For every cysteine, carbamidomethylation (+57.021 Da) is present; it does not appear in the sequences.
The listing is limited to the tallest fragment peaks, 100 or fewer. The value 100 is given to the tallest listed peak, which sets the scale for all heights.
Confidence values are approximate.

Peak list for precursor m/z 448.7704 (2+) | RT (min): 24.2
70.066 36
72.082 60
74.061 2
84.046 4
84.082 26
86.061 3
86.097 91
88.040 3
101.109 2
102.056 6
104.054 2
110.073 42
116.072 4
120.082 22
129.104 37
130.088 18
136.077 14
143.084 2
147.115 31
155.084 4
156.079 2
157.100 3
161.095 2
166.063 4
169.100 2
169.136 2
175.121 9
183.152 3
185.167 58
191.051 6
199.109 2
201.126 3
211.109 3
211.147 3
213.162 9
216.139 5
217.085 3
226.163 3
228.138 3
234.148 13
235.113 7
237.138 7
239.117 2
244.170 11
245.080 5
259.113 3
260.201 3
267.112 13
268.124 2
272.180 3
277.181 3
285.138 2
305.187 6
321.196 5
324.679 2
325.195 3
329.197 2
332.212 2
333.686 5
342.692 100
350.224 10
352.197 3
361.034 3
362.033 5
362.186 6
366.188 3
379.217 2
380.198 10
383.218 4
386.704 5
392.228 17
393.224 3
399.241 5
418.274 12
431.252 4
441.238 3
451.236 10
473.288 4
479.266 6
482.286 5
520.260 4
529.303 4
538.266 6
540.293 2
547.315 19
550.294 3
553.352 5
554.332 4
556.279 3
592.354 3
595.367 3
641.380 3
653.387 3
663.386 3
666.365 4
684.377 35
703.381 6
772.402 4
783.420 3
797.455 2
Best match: LVHEALSK - 75%
Fragment annotation:
m/z 342.69: y6^2+
m/z 86.10: L/I immonium
m/z 72.08: V immonium
m/z 185.17: a2
m/z 110.07: H immonium
m/z 129.10: y1-18
m/z 684.38: y6
m/z 147.12: y1
m/z 84.08: K-17 immonium
m/z 547.32: y5
m/z 130.09: y1-17
m/z 392.23: y7^2+
m/z 267.11: internal-HE
m/z 234.15: y2
m/z 418.27: y4
m/z 350.22: b3
m/z 451.24: internal-HEAL
m/z 213.16: b2
m/z 237.14: internal-VH
m/z 102.06: E immonium
m/z 479.27: b4
m/z 333.69: y6-18^2+
m/z 216.14: y2-18
m/z 383.22: y7-18^2+
m/z 529.30: y5-18
m/z 666.37: y6-18
m/z 84.05: E-18 immonium
m/z 663.39: b6
m/z 201.13: y4-17^2+
m/z 101.11: K immonium
m/z 239.12: internal-HE-28
m/z 332.21: b3-18

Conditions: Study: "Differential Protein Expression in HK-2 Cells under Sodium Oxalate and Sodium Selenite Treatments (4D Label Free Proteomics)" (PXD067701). The analysed material came from Homo sapiens. Sample conditions: strain: HK-2; material: cells; treatment: sodium oxalate. The enzyme used for digestion was trypsin. Fragment spectra were generated by HCD and measured on Q Exactive.